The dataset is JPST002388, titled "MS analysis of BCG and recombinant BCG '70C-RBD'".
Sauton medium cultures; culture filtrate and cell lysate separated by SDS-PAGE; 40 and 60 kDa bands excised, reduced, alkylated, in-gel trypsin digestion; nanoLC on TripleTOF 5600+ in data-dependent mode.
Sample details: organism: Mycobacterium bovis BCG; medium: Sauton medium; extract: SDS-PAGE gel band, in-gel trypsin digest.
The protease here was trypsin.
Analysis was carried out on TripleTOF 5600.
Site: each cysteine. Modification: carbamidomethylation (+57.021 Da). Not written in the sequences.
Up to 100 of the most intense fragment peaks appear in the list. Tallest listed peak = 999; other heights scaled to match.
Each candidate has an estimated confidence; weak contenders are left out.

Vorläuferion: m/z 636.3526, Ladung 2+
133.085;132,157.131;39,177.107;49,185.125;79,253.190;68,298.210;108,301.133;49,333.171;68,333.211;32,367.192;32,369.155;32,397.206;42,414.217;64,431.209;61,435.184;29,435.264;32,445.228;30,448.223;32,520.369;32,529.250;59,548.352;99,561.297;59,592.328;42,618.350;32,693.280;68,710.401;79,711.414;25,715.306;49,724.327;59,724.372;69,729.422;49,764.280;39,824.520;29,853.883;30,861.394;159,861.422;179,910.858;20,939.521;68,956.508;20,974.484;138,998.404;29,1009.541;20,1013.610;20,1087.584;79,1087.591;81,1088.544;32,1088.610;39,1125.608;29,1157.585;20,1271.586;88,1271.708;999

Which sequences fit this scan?
IALLHYLDGEK
Reliability: 0.99
Next best: nothing close

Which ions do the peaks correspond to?
333.171 [y3 +GEK] | 561.297 [y5 +LD] | 724.372 [y6 +Y] | 861.422 [y7 +H] | 431.209 [y7²⁺] | 974.484 [y8 +L] | 1087.584 [y9 +L] | 185.125 [b2 +IA] | 298.210 [b3 +L] | 548.352 [b5 +LH] | 711.414 [b6 +Y] | 824.520 [b7 +L] | 939.521 [b8 +D] | 1125.608 [b10 +GE] | 956.508 [y8-H2O] | 157.131 [a2] | 1271.708 [precursor] | 414.217 [int(LHY)] | 435.264 [int(ALLH)]